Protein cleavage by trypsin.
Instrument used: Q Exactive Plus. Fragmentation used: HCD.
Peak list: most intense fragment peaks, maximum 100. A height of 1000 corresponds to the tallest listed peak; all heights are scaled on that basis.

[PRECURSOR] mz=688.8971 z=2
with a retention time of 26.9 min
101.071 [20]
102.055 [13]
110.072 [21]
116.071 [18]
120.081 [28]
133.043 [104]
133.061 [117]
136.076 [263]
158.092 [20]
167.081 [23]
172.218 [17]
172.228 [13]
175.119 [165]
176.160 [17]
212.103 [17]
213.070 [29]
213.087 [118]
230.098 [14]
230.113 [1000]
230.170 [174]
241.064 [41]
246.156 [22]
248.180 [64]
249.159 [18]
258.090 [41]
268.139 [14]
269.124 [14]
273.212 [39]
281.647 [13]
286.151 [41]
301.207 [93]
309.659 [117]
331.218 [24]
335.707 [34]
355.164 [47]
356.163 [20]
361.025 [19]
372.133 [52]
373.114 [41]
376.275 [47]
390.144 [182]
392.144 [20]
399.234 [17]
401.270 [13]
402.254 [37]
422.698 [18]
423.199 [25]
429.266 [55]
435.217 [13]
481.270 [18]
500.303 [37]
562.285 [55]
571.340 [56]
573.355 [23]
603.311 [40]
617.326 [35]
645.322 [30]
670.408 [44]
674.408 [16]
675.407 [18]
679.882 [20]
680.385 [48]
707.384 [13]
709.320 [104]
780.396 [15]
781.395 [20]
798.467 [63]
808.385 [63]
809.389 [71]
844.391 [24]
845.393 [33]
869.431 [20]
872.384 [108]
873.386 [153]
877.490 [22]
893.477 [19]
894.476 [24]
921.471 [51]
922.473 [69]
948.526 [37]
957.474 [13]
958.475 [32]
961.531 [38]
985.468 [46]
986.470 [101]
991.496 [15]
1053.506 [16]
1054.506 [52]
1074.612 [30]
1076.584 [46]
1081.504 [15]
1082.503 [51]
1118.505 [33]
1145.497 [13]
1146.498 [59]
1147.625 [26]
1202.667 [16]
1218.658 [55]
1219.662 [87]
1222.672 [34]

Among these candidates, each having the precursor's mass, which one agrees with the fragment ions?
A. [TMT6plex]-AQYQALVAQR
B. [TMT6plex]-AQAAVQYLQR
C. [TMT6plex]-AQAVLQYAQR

Choice B, [TMT6plex]-AQAAVQYLQR. Totals of matched b and y ions: 7 for A, 14 for B and 9 for C.

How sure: 99%
Peak identities: 175.119 -> y1 +R, 707.384 -> y5, 877.490 -> y7 +AV, 948.526 -> y8 +A, 1076.584 -> y9 +Q, 301.207 -> b1 +[TMT6plex]-A, 429.266 -> b2 +Q, 500.303 -> b3 +A, 571.340 -> b4 +A, 670.408 -> b5 +V, 798.467 -> b6 +Q, 961.531 -> b7 +Y, 1074.612 -> b8 +L, 1202.667 -> b9 +Q, 158.092 -> y1-NH3, 286.151 -> y2-NH3, 399.234 -> y3-NH3, 273.212 -> a1, 401.270 -> a2, 680.385 -> p-NH3^2+, 101.071 -> imm. Q, 136.076 -> imm. Y, 230.170 -> whole tag